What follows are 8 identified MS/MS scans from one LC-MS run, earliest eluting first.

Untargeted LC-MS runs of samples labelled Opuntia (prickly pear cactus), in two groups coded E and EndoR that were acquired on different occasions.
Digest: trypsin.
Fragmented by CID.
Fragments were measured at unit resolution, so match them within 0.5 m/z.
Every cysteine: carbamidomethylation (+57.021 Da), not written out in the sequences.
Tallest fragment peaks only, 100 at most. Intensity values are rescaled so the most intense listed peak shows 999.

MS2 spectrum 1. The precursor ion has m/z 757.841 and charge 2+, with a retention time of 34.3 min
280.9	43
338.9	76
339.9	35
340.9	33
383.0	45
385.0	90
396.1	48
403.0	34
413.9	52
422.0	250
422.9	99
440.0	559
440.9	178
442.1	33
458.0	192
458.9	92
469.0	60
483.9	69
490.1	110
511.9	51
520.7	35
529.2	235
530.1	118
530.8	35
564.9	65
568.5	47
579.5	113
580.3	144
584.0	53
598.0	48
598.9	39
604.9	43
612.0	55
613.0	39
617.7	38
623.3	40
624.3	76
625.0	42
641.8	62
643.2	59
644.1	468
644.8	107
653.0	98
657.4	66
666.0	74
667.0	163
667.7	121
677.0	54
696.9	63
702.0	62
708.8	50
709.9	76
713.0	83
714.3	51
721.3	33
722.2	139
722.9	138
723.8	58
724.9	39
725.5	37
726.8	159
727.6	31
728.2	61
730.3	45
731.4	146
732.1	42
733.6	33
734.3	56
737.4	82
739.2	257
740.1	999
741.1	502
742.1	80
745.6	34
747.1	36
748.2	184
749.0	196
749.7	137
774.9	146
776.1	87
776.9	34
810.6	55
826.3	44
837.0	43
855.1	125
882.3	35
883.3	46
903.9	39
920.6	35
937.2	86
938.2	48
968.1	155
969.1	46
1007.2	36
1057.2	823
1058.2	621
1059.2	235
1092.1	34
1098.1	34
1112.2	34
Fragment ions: [(403.0, "y4"), (490.1, "y5 +S"), (653.0, "y6 +Y"), (740.1, "y7 +S"), (1057.2, "y10 +PGY"), (529.2, "y10^2+"), (579.5, "y11^2+ +T"), (458.0, "b5"), (612.0, "b7 +PG"), (774.9, "b8 +Y"), (1112.2, "b11 +SYS"), (385.0, "y4-H2O"), (338.9, "b4-H2O"), (440.0, "b5-H2O"), (1007.2, "b10-H2O"), (741.1, "y7 iso1"), (776.1, "b8 iso1"), (1058.2, "y10 iso1")]
Peptide candidates:
1. [Gln->pyro-Glu]-QSGTTPGYSYSAANK 0.98
Modified residues: cyclisation to pyroglutamate on the N-terminus; Explained intensity: 42%; Bond coverage: 7 of 14; Order not shown by the fragments: Q1-T4, P6-G7, A12-K15

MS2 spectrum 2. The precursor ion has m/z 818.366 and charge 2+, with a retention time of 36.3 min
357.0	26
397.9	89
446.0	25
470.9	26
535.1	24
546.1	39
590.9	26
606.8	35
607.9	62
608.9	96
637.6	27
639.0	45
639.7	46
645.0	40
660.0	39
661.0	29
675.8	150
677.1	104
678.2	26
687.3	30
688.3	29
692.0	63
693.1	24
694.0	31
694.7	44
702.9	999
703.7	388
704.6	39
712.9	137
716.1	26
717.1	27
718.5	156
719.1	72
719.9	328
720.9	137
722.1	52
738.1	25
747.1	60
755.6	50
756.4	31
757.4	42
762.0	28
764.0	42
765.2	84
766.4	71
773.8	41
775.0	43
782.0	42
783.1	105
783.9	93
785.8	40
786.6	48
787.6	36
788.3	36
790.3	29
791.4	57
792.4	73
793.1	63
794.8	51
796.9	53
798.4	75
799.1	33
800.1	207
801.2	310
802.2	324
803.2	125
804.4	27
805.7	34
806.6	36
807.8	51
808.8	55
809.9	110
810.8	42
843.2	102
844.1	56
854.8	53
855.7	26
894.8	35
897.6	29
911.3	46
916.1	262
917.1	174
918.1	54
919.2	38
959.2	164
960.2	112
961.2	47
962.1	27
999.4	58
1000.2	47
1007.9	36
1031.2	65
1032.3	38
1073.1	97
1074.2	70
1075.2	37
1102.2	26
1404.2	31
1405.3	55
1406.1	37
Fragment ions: [(546.1, "y5"), (645.0, "y6 +V"), (959.2, "y9 +PGC"), (702.9, "y13^2+"), (783.1, "y14^2+ +C"), (677.1, "b6"), (397.9, "b4-H2O"), (660.0, "b6-NH3"), (1073.1, "y10 or b10-NH3"), (678.2, "b6 iso1"), (960.2, "y9 iso1")]
Peptide candidates:
1. ACPSFNPGCVSTNPK 0.90
Modified residues: only the fixed ones; Explained intensity: 23%; Bond coverage: 5 of 14; Order not shown by the fragments: P3-N6, P7-C9, S11-K15

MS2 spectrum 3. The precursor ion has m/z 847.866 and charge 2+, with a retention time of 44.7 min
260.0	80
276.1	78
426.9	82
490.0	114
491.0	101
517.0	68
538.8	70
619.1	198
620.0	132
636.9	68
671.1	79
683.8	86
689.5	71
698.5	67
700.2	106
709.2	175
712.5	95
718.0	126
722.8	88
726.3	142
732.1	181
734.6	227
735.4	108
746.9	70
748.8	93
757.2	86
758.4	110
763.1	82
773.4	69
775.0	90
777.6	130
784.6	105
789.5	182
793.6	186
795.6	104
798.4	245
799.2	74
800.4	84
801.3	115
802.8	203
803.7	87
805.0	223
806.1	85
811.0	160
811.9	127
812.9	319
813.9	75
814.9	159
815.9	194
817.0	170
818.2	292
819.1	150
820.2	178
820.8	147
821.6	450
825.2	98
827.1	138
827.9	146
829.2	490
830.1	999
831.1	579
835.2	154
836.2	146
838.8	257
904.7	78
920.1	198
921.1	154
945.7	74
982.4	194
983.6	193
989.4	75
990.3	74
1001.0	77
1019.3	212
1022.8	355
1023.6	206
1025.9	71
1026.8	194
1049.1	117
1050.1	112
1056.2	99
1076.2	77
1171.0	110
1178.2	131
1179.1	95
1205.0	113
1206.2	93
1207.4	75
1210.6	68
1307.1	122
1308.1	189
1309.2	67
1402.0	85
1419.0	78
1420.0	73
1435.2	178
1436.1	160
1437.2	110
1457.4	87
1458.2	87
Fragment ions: [(276.1, "y2 +EK"), (490.0, "y4 +TI"), (619.1, "y5 +E"), (805.0, "y6 +W"), (920.1, "y7 +D"), (1049.1, "y8 +E"), (1178.2, "y9 +E"), (260.0, "b2 +VC"), (517.0, "b4 +QE"), (775.0, "b6 +EE"), (1076.2, "b8 +DW"), (1205.0, "b9 +E"), (838.8, "precursor-H2O^2+"), (806.1, "y6 iso1"), (1179.1, "y9 iso1"), (1206.2, "b9 iso1")]
Peptide candidates:
1. VCQEEEDWETIEK 0.99
Modified residues: only the fixed ones; Explained intensity: 14%; Bond coverage: 8 of 12; Order not shown by the fragments: V1-C2, Q3-E4, T10-I11, E12-K13

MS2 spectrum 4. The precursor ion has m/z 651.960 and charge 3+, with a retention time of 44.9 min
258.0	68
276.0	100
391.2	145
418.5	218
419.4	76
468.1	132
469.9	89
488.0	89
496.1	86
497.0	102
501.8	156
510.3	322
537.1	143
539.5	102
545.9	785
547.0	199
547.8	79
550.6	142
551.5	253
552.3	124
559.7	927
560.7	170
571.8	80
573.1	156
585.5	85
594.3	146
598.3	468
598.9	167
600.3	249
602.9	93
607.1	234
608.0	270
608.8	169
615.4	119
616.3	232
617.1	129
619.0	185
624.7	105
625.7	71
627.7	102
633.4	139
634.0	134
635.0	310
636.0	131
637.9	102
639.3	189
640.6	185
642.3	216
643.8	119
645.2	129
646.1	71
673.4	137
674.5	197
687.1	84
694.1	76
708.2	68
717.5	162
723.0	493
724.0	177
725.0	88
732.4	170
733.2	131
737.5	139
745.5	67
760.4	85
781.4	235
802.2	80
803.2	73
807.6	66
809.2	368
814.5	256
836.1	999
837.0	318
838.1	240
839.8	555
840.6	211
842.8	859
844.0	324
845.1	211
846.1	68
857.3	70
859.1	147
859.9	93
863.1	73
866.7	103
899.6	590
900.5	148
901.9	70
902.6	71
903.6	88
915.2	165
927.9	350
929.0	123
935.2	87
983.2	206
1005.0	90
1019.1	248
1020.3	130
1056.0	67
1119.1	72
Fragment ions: [(276.0, "y2 +EK"), (391.2, "y3 +D"), (608.0, "y5 +CG"), (723.0, "y6 +D"), (836.1, "y7 +L"), (935.2, "y8 +V"), (468.1, "y8^2+"), (842.8, "y14^2+"), (899.6, "y15^2+ +L"), (927.9, "y16^2+ +G"), (1019.1, "b9"), (510.3, "b9^2+"), (559.7, "b10^2+ +V"), (616.3, "b11^2+ +L"), (839.8, "b15^2+"), (258.0, "y2-H2O"), (724.0, "y6 iso1"), (837.0, "y7 iso1"), (1020.3, "b9 iso1")]
Peptide candidates:
1. VGLGYDHNYVLDCGDEK 0.99
Modified residues: only the fixed ones; Explained intensity: 36%; Bond coverage: 9 of 16; Order not shown by the fragments: G4-Y9, C13-G14, E16-K17

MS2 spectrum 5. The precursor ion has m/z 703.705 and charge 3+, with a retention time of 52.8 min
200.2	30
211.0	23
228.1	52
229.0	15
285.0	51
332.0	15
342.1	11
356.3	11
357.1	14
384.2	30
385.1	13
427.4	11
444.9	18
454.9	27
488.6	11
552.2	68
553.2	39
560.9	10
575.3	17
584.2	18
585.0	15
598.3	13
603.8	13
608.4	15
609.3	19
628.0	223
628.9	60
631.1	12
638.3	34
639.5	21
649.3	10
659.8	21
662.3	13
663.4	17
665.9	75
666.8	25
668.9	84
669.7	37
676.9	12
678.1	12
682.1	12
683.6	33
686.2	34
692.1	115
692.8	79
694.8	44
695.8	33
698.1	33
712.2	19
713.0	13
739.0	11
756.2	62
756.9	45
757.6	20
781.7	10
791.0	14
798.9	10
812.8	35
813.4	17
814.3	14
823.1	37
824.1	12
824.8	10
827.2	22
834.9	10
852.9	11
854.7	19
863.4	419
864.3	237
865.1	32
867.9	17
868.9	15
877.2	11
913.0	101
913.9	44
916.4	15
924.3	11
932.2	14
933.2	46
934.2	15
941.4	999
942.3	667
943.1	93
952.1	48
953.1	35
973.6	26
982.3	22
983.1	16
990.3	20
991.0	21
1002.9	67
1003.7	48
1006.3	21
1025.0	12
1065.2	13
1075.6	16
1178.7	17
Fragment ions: [(638.3, "y11^2+"), (812.8, "y14^2+ +LVH"), (863.4, "y15^2+ +T"), (913.0, "y16^2+ +V"), (941.4, "y17^2+ +G"), (628.0, "y17^3+"), (285.0, "b3 +NLG"), (384.2, "b4 +V"), (200.2, "a2")]
Peptide candidates:
1. NLGVTLVHGDLYDHESLVK 0.99
Modified residues: none; Explained intensity: 38%; Bond coverage: 5 of 18; Order not shown by the fragments: N1-L2, L6-H8, G9-K19

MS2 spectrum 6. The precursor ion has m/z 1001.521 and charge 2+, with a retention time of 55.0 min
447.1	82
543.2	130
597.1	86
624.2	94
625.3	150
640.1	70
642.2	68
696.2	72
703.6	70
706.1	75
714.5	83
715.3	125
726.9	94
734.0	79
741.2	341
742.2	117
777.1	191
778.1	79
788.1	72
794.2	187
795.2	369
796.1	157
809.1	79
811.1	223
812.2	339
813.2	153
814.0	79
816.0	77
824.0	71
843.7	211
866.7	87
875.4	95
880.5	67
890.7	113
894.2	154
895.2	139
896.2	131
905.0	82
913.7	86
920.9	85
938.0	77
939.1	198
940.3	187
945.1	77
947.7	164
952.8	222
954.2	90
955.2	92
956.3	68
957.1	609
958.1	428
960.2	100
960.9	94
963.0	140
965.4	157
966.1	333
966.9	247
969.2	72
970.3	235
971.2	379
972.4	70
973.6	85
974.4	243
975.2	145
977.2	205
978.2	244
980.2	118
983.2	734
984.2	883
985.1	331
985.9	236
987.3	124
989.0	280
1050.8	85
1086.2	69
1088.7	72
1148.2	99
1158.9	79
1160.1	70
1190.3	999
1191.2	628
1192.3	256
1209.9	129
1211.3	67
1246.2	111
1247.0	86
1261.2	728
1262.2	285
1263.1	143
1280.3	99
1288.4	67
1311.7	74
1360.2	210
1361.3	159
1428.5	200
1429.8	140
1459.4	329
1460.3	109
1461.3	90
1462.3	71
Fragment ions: [(1190.3, "y11"), (1261.2, "y12 +A"), (1459.4, "y14 +VV"), (543.2, "b5"), (642.2, "b6 +V"), (741.2, "b7 +V"), (812.2, "b8 +A"), (624.2, "b6-H2O"), (794.2, "b8-H2O"), (795.2, "b8-NH3"), (742.2, "b7 iso1"), (796.1, "b8-NH3 iso1"), (813.2, "b8 iso1"), (1191.2, "y11 iso1"), (1262.2, "y12 iso1"), (1460.3, "y14 iso1")]
Peptide candidates:
1. TTNLIVVAPETVAESQSDK 0.85
Modified residues: none; Explained intensity: 28%; Bond coverage: 4 of 18; Order not shown by the fragments: T1-I5, P9-K19

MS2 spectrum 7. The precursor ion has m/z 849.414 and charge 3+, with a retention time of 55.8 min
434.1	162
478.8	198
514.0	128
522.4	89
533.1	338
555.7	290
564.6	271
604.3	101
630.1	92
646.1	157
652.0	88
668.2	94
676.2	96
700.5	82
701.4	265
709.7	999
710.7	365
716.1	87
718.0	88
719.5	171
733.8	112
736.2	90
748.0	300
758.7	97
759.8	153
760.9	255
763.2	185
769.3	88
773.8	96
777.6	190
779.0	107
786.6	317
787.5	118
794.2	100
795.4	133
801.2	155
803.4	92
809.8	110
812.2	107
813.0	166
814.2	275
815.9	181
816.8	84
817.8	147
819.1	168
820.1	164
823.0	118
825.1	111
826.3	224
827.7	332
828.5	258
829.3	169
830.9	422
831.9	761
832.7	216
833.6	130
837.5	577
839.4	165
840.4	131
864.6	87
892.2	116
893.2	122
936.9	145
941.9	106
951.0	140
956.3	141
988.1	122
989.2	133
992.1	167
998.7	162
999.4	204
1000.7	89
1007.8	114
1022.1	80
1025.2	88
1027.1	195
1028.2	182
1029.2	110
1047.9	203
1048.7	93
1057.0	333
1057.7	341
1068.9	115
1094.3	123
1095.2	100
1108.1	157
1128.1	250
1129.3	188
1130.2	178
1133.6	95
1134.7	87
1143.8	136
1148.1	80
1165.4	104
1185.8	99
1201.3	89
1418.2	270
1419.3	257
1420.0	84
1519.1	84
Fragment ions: [(533.1, "y5"), (646.1, "y6 +I"), (892.2, "y8 +DM"), (1418.2, "y13"), (709.7, "y13^2+"), (956.3, "b9"), (1027.1, "b10 +A"), (514.0, "b10^2+"), (1128.1, "b11 +T"), (564.6, "b11^2+"), (827.7, "b16^2+"), (1057.0, "b20^2+"), (786.6, "y15-H2O^2+"), (1129.3, "b11 iso1"), (1419.3, "y13 iso1")]
Peptide candidates:
1. AHTDM[Oxidation]VTAIATPIDNSDMIVTASR 0.90
Modified residues: oxidation on M5; Explained intensity: 24%; Bond coverage: 7 of 23; Order not shown by the fragments: A1-I9, P12-S16, D17-M18, T21-R24

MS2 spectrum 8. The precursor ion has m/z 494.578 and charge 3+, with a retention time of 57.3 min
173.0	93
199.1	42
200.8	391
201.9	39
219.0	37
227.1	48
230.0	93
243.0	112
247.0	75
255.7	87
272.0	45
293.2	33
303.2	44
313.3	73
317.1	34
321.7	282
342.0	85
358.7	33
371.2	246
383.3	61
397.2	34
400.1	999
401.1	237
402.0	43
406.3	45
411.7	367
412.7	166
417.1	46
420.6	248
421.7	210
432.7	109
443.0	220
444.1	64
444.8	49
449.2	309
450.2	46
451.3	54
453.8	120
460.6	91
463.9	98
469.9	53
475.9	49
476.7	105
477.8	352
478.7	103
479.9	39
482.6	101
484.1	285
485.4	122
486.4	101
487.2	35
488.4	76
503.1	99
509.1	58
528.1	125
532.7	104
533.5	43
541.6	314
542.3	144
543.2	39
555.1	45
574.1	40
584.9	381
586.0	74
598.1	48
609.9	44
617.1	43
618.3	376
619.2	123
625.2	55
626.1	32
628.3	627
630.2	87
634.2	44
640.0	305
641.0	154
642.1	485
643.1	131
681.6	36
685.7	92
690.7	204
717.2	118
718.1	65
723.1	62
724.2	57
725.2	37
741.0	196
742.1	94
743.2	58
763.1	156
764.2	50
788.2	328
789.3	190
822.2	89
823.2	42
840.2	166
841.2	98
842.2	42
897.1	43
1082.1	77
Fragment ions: [(400.1, "y4"), (528.1, "y5 +Q"), (584.9, "y6 +G"), (642.1, "y7 +G"), (321.7, "y7^2+"), (371.2, "y8^2+ +V"), (618.3, "y12^2+"), (247.0, "b2 +VF"), (509.1, "b4 +FD"), (640.0, "b5 +M"), (840.2, "b7 +TV"), (420.6, "b7^2+"), (897.1, "b8 +G"), (449.2, "b8^2+"), (477.8, "b9^2+ +G"), (541.6, "b10^2+ +Q"), (822.2, "b7-H2O"), (411.7, "b7-H2O^2+"), (532.7, "b10-H2O^2+"), (741.0, "b6 or y8"), (401.1, "y4 iso1"), (586.0, "y6 iso1"), (641.0, "b5 iso1"), (643.1, "y7 iso1"), (823.2, "b7-H2O iso1"), (841.2, "b7 iso1")]
Peptide candidates:
1. VFFDMTVGGQPAGR 0.99
Modified residues: none; Explained intensity: 47%; Bond coverage: 8 of 13; Order not shown by the fragments: V1-F2, F3-D4, P11-R14